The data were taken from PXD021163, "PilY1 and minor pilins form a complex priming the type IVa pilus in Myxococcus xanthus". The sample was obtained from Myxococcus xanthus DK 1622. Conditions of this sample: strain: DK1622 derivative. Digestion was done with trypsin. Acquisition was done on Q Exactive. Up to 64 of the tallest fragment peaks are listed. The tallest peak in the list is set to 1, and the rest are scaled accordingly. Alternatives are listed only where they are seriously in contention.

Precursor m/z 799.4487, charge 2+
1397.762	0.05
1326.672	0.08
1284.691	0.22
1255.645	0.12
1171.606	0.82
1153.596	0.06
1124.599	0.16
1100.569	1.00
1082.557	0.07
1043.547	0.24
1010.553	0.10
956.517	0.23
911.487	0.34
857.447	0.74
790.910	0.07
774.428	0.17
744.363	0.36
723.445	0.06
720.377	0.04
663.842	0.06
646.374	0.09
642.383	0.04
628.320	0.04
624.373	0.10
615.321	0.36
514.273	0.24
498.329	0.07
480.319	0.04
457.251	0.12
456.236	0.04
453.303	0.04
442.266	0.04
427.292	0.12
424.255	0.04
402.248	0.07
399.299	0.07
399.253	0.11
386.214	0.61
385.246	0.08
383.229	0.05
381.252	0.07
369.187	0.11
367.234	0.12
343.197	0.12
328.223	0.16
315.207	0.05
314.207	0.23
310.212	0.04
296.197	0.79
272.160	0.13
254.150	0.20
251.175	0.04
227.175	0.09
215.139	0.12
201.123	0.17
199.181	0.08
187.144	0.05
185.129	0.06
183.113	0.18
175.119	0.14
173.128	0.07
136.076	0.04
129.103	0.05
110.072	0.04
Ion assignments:
y1 +R	175.12
y4 +PGG	386.21
y5 +A	457.25
y6 +G	514.27
y7 +T	615.32
y8 +E	744.36
y9 +L	857.45
y10 +V	956.52
y11 +S	1043.55
y12 +G	1100.57
y13 +A	1171.61
y14 +L	1284.69
y15 +L	1397.76
b2 +VT	201.12
b3 +L	314.21
b4 +L	427.29
b5 +A	498.33
b7 +GS	642.38
y4-17	369.19
y12-18	1082.56
y13-18	1153.60
b2-18	183.11
b3-18	296.20
b5-18	480.32
b7-18	624.37
b8-18	723.45
a2	173.13
a4	399.30
LA internal	185.13
TL-28 internal	187.14
LL-28 internal	199.18
TL internal	215.14
LL internal	227.18
TLL-18 internal	310.21
TLL internal	328.22
Sequence: VTLLAGSVLETGAPGGR
Confidence in the match: 99%
Modified residues: none
Elemental formula: C69H120N20O23
Backbone bonds with an ion: 13 of 16
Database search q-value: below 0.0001
From protein: Hydrolase, carbon-nitrogen family (MXAN_2064, Q1DAN0)
Protein's organism: Myxococcus xanthus
Likely also present: GTLAMNVHQMLGGIR, charge 2, m/z 799.42; its peaks: b3 272.16, b4 343.20, y4 402.25, y6 646.37, y7 774.43, y8 911.49, y9 1010.55, y10 1124.60, y11 1255.65, y12 1326.67